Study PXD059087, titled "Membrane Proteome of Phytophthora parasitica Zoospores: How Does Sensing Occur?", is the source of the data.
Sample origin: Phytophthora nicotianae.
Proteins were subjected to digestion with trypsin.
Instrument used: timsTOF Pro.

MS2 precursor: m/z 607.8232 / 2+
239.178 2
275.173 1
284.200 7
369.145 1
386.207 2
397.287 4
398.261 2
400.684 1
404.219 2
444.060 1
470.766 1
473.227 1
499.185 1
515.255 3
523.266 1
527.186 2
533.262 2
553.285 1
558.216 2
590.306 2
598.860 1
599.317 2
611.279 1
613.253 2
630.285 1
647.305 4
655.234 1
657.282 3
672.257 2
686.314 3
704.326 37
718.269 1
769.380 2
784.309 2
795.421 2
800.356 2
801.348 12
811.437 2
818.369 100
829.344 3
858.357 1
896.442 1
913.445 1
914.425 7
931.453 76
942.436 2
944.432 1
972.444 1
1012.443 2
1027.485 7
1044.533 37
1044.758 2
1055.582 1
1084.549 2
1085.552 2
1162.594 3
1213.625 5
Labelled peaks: y2 +QK (275.173); y3 +E (404.219); y4 +E (533.262); y5 +N (647.305); y6 +G (704.326); y7 +N (818.369); y8 +L (931.453); y9 +L (1044.533); b3 +GIL (284.200); b4 +L (397.287); b8 (811.437); y3-18 (386.207); y4-18 (515.255); y5-17 (630.285); y6-18 (686.314); y7-18 (800.356); y7-17 (801.348); y7-18^2 (400.684); y8-18 (913.445); y8-17 (914.425); parent-17^2 (599.317)
Best candidate: GILLNGNEEQK, probability 99%
PTMs: none; Formula: C51H87N15O19; Share of listed intensity explained: 82%; Cleavages seen: 8 of 10; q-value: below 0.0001; Precursor neutral mass: 1213.632 Da; Residues the ladder does not order: G1-I2, Q10-K11